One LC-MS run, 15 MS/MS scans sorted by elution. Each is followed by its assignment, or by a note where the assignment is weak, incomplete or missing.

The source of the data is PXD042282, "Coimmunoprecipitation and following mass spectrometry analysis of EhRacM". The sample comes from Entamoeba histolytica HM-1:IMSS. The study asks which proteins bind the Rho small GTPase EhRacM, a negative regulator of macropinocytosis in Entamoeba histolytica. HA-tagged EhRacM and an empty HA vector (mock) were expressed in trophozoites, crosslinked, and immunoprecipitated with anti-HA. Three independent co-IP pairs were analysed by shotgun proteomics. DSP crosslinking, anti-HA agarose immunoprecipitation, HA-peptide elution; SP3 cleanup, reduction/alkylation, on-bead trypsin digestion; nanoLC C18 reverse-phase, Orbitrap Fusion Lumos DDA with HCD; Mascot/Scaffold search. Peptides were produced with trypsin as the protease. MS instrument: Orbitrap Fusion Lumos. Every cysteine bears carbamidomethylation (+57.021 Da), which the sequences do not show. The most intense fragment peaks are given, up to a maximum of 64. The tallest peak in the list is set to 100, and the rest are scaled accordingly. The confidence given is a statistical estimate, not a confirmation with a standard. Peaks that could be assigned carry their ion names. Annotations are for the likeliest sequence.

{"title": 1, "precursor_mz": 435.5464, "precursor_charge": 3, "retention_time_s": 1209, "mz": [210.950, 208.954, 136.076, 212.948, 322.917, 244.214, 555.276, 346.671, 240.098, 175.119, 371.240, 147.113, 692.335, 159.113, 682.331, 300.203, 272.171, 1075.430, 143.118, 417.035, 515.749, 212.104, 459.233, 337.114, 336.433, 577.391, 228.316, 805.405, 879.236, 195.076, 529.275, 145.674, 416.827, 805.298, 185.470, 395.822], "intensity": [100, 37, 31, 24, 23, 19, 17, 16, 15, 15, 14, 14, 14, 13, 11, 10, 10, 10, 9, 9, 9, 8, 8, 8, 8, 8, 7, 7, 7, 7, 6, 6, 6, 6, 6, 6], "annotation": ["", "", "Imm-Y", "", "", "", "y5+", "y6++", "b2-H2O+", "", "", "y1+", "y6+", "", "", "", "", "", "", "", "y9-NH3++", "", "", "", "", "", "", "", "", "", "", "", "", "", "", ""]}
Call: EQNQIHGSTYK
Estimated confidence: fairly high
Also possible: none
PTMs: none
Monoisotopic mass: 1303.6157 Da

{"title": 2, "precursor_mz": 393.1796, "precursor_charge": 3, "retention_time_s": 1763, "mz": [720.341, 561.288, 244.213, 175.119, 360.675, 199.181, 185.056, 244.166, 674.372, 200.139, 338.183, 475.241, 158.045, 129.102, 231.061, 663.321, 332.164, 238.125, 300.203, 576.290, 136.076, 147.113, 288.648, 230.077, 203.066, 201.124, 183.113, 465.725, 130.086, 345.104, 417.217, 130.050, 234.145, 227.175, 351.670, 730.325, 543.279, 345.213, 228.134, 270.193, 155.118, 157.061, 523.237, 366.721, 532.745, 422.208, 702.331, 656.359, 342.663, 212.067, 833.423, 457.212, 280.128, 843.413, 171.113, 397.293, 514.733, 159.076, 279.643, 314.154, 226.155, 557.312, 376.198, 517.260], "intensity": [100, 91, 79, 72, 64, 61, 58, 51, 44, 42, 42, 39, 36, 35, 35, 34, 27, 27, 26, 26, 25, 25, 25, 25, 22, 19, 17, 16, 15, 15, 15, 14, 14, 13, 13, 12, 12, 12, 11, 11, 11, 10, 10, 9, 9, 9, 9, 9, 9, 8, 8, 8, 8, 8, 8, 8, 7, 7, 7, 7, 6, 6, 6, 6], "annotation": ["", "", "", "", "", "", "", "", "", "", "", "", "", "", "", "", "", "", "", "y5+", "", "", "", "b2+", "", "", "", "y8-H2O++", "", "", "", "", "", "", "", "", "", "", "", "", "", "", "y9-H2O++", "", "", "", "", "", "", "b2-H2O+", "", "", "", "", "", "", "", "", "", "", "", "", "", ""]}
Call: NDEDKVTELD
Estimated confidence: low
Also possible: none

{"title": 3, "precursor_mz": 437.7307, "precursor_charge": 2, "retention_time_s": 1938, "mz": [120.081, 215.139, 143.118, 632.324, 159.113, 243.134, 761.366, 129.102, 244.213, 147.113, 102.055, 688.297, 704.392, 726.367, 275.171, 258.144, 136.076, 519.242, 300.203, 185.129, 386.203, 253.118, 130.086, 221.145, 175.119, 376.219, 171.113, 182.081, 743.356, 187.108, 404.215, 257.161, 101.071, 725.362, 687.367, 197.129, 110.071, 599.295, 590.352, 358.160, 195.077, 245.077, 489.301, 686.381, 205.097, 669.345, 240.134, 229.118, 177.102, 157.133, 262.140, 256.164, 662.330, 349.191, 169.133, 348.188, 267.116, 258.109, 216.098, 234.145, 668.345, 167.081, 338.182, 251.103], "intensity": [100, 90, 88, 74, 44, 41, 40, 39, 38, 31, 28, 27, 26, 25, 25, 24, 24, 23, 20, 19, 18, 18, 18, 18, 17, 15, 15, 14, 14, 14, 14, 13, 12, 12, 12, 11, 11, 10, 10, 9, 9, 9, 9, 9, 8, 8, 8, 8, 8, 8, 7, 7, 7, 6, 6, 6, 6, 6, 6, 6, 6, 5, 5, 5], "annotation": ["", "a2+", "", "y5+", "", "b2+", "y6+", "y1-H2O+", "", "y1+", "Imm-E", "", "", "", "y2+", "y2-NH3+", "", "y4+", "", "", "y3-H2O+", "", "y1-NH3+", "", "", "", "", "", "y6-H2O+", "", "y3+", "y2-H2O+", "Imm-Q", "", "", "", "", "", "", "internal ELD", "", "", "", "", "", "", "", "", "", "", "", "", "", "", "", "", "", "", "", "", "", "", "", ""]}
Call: LELDEQK
Estimated confidence: high
Also possible: none
PTMs: none
Monoisotopic mass: 873.4444 Da
Probably co-isolated: GLNTLTQK (2+), giving 171.11 [b2+]; 376.22 [y3+]; 489.30 [y4+]; 590.35 [y5+]; 704.39 [y6+]

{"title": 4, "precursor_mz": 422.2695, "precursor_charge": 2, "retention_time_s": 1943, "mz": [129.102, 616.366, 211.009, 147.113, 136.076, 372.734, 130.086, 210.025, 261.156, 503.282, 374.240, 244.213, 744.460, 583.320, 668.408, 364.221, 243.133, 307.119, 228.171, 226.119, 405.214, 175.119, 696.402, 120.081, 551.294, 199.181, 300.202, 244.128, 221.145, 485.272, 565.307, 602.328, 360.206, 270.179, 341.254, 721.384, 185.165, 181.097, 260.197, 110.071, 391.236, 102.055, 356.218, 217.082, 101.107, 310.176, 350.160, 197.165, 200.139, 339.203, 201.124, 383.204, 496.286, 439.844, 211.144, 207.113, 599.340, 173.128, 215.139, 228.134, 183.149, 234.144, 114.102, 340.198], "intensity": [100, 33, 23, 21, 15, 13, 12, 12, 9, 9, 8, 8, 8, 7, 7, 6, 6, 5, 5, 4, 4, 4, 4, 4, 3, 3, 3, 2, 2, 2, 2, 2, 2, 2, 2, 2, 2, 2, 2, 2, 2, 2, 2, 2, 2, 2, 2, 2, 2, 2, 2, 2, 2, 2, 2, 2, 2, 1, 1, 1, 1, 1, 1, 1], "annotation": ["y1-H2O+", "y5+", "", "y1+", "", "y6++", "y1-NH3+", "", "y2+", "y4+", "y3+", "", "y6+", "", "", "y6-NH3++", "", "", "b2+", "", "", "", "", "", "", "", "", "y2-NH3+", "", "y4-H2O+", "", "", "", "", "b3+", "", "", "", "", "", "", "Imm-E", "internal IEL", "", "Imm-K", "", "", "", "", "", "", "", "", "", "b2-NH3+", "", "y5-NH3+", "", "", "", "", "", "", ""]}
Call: VKIELNK
Estimated confidence: fairly high
Also possible: none
PTMs: none
Monoisotopic mass: 842.5226 Da

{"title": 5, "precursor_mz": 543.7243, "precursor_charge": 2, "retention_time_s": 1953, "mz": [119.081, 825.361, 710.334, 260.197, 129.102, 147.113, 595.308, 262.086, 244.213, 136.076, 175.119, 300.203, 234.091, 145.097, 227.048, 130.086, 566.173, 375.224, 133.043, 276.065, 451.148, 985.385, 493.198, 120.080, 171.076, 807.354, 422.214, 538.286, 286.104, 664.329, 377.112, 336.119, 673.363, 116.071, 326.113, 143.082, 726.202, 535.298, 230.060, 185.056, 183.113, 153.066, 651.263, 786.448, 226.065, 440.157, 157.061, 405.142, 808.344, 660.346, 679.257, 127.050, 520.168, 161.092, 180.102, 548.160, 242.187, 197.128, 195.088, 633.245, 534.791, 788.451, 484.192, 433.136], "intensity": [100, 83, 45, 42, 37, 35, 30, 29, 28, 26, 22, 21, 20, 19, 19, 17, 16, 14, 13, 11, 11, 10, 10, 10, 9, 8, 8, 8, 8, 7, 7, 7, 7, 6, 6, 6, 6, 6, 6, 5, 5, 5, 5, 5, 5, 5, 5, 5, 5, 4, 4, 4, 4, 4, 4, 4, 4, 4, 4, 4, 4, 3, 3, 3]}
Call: not identified

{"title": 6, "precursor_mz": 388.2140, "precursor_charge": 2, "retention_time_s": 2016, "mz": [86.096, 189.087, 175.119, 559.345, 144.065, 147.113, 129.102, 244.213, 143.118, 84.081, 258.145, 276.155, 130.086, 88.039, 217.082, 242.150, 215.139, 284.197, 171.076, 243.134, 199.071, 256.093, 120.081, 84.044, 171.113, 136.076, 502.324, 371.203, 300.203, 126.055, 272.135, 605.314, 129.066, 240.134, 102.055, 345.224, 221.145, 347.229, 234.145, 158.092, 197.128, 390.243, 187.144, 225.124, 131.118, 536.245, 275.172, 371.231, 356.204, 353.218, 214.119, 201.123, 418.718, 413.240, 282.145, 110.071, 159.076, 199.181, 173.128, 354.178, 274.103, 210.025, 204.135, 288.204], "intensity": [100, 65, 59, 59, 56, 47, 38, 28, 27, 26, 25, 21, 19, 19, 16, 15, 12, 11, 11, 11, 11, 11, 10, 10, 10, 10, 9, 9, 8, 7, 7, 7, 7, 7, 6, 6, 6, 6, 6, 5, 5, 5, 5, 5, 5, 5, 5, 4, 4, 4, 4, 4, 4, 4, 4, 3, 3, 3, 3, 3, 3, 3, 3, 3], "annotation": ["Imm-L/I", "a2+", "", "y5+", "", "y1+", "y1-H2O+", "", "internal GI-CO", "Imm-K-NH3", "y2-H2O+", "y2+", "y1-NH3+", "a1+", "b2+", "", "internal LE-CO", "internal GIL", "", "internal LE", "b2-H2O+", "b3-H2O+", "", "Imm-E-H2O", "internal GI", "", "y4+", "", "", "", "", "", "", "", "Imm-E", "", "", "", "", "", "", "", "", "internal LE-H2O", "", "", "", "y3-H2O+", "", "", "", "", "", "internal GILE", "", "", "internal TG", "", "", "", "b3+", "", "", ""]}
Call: DTGILEK
Estimated confidence: very low
Also possible: none

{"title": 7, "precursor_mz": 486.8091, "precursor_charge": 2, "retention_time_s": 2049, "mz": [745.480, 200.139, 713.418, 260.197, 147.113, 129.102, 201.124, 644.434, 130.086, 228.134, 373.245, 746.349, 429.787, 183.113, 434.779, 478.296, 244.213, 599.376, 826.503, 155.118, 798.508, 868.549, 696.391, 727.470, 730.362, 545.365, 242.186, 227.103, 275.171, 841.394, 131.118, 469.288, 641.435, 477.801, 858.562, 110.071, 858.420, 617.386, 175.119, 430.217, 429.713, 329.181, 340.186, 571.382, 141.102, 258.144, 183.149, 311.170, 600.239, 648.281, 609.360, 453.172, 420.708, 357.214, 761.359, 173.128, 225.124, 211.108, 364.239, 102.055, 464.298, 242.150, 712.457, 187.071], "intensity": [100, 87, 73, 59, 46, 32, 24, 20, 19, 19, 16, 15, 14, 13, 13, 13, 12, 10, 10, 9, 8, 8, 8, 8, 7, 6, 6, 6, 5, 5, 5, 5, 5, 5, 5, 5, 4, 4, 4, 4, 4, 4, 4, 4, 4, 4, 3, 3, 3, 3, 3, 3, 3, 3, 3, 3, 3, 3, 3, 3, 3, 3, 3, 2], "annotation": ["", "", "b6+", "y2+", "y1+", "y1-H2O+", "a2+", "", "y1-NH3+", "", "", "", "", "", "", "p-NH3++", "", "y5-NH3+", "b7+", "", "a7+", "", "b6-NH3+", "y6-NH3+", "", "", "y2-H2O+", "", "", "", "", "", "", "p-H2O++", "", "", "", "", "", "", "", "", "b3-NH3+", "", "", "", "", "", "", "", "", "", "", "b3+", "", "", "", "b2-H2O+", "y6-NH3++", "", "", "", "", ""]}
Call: DLKKLDLK
Estimated confidence: very low
Also possible: none

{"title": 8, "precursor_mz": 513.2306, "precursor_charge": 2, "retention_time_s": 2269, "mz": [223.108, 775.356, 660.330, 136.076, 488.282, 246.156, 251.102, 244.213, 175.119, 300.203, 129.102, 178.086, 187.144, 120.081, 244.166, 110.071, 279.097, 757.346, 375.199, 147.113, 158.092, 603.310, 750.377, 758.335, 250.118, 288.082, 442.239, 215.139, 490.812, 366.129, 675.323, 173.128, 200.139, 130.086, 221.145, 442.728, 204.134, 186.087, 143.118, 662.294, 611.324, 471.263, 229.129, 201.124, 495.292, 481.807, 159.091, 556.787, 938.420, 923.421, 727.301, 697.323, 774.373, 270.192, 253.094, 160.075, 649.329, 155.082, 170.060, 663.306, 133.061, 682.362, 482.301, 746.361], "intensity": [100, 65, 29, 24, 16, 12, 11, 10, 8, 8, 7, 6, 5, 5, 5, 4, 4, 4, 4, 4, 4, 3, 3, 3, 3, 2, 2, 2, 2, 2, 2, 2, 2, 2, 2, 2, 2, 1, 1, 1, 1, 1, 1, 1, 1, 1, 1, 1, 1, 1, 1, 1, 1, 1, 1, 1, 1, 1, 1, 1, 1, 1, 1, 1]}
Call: not identified

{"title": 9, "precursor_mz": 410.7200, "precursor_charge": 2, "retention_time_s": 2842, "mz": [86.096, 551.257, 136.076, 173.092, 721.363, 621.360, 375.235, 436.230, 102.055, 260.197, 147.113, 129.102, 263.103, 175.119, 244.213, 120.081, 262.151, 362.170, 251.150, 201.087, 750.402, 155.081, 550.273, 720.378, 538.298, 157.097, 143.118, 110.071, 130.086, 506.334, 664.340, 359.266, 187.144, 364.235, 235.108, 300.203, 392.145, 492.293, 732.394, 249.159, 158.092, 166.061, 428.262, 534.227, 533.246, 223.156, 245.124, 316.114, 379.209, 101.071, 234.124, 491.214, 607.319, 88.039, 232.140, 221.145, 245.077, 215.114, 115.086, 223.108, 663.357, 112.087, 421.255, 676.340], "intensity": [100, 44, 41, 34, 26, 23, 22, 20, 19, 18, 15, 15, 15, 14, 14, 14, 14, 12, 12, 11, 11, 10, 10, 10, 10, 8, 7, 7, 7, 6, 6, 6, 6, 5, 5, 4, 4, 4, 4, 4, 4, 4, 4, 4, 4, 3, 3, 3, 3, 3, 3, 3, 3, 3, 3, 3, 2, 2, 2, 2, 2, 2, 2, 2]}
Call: no confident match

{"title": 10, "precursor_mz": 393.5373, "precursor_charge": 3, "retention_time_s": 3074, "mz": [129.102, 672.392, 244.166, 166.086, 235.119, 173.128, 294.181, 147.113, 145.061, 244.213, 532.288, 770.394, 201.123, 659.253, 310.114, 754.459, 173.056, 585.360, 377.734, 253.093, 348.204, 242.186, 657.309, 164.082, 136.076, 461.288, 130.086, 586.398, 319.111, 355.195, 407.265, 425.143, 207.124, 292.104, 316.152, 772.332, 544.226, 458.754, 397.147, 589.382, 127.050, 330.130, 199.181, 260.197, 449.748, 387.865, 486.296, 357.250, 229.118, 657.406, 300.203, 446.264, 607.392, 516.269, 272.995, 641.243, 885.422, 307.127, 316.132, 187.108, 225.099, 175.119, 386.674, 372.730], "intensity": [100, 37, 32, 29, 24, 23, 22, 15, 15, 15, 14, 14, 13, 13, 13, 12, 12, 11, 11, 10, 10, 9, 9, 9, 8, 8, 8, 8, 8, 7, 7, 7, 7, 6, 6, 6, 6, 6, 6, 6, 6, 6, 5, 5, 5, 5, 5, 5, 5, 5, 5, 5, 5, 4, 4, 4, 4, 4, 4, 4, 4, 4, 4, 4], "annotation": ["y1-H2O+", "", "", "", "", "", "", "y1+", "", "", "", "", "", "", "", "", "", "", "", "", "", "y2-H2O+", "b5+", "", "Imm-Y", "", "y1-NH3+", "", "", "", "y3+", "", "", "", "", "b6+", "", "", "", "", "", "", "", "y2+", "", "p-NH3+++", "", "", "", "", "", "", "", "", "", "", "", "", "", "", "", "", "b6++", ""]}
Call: NNYKHDFLK
Estimated confidence: low
Also possible: none

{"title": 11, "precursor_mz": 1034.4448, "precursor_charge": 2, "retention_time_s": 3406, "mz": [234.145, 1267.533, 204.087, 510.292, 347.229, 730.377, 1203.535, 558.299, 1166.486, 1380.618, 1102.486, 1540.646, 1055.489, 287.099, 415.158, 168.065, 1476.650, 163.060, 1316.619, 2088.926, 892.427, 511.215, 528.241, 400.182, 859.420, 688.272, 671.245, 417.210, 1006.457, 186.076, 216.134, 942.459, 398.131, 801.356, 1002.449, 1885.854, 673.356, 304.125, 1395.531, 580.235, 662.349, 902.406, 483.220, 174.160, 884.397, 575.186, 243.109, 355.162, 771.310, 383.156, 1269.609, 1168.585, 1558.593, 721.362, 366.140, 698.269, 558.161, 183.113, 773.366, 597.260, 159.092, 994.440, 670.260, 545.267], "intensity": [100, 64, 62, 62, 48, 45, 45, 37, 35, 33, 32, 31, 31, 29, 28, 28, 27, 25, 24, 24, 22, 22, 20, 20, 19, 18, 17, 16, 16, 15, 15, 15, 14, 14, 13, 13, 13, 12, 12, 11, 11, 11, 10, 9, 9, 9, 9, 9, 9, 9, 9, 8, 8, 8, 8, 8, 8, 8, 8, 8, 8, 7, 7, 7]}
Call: none found

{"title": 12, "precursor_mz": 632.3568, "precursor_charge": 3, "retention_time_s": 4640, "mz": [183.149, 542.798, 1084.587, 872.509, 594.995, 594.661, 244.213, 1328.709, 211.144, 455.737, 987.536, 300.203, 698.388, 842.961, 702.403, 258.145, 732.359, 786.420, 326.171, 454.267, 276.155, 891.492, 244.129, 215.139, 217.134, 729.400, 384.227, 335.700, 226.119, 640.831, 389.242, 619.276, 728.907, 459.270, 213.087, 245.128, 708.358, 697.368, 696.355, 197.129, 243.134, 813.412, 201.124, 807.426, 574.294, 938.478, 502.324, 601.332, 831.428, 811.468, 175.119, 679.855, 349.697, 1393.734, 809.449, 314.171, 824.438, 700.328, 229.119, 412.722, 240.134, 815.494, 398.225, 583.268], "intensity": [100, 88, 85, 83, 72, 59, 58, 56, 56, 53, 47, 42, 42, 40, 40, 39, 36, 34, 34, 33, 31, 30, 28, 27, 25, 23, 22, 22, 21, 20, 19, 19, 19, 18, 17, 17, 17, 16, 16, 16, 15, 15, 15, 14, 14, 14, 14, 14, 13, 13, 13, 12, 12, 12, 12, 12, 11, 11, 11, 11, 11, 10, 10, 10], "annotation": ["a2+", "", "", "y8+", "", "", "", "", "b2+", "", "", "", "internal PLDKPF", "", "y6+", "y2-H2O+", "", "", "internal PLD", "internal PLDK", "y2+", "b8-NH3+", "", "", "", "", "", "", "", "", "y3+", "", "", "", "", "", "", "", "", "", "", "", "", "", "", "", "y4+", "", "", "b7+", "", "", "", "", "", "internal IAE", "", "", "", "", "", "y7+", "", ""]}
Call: LPLDKPFPNGIAELIEK via the M+1 peak
Estimated confidence: fairly high
Also possible: none
PTMs: none
Monoisotopic mass: 1893.0612 Da

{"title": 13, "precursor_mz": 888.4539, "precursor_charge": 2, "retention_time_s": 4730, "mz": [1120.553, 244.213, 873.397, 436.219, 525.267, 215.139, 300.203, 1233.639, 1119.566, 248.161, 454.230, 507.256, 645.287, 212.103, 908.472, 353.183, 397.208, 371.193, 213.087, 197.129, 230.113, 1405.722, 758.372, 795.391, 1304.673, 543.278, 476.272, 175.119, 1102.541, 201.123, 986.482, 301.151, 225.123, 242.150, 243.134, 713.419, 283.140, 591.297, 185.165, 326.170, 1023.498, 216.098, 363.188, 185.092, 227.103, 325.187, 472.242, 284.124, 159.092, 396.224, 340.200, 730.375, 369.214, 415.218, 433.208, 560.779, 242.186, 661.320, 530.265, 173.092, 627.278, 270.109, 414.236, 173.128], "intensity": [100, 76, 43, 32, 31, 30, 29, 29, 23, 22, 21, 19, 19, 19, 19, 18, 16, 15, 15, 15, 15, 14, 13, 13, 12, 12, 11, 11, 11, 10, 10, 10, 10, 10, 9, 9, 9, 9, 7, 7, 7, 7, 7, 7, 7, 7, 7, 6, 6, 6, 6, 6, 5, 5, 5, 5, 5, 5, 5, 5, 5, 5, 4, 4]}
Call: unidentified

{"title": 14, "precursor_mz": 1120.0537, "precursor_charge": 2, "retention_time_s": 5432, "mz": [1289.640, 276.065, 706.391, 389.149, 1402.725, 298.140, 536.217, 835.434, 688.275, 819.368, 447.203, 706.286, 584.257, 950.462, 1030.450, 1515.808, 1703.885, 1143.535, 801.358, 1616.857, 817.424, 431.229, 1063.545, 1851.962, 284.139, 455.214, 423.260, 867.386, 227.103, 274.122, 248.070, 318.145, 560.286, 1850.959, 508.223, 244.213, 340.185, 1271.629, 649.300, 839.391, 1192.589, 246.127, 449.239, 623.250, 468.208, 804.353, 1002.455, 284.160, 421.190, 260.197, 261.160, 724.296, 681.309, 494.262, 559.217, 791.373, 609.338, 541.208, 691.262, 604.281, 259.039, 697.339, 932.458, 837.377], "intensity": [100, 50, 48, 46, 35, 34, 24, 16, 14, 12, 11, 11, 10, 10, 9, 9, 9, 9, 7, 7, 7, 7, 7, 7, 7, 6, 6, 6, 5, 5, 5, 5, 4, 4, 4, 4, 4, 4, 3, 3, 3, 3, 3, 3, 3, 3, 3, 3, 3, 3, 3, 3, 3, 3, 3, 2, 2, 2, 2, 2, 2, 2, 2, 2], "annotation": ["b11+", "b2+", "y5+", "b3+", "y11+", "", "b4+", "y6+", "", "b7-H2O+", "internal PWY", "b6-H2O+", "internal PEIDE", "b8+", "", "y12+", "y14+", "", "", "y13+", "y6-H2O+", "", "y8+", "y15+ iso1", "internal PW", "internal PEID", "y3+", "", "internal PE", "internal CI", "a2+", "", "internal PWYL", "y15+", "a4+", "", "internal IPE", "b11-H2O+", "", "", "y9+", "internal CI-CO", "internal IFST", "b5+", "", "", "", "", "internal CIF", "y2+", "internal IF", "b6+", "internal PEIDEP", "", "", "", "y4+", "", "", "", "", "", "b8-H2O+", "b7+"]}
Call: DCIFSTIIPEIDEPWYLK
Estimated confidence: high
Also possible: none
PTMs: only the fixed ones
Monoisotopic mass: 2238.0919 Da

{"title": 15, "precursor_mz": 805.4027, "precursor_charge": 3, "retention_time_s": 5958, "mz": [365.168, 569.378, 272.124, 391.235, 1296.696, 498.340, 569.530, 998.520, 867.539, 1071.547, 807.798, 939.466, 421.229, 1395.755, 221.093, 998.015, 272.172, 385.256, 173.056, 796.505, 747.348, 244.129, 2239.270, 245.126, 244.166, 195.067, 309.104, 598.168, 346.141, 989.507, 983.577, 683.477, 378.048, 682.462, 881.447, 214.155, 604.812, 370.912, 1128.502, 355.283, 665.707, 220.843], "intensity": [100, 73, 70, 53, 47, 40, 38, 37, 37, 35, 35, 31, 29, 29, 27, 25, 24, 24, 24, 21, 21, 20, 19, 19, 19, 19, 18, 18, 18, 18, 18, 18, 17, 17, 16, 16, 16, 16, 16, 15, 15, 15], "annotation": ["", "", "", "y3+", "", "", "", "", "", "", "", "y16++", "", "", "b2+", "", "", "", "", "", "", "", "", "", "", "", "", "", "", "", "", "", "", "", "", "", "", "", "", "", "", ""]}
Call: YGTTIITETIDHVDFSTQPFK via the M+1 peak
Estimated confidence: very low
Also possible: YHKMELEIGRVYEFSLM[+15.9949]PR (very low); YHKM[+15.9949]ELEIGRVYEFSLMPR (very low)